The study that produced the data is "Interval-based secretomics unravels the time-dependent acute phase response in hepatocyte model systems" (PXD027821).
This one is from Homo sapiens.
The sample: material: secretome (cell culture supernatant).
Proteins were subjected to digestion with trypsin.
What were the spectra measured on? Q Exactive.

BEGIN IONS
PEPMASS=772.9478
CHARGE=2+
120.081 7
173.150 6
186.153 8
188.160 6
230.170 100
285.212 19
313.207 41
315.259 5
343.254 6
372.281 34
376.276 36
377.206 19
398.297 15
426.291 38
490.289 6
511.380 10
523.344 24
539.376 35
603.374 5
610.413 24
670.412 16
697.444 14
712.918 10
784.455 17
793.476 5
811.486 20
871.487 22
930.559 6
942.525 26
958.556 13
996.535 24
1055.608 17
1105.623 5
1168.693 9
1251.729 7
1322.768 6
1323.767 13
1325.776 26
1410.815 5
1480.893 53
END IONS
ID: [+229.1629]-M[+15.9949]ILASNFFK[+229.1629] 99%
Mods: a TMT 6/10/11-plex tag on the N-terminus, oxidation on M1 and a TMT 6/10/11-plex tag on K9; Elemental formula: C67[13C]8H119N13[15N]2O17S; Monoisotopic mass: 1543.8838 Da; Cleavages seen: 8 of 8; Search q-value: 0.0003; From protein: Cytosolic 10-formyltetrahydrofolate dehydrogenase (ALDH1L1, O75891); Order taken from the database: none
Annotation: 230.170 is intact tag, 426.291 is b2-CH4SO, 376.276 is y1, 539.376 is b3-CH4SO, 942.525 is y6, 610.413 is b4-CH4SO, 523.344 is y2, 871.487 is y5, 811.486 is b6-CH4SO, 377.206 is b1, 1055.608 is y7, 784.455 is y4, 670.412 is y3, 697.444 is b5-CH4SO, 958.556 is b7-CH4SO, 1168.693 is y8, 120.081 is imm. F, 490.289 is b2, 1105.623 is b8-CH4SO, 603.374 is b3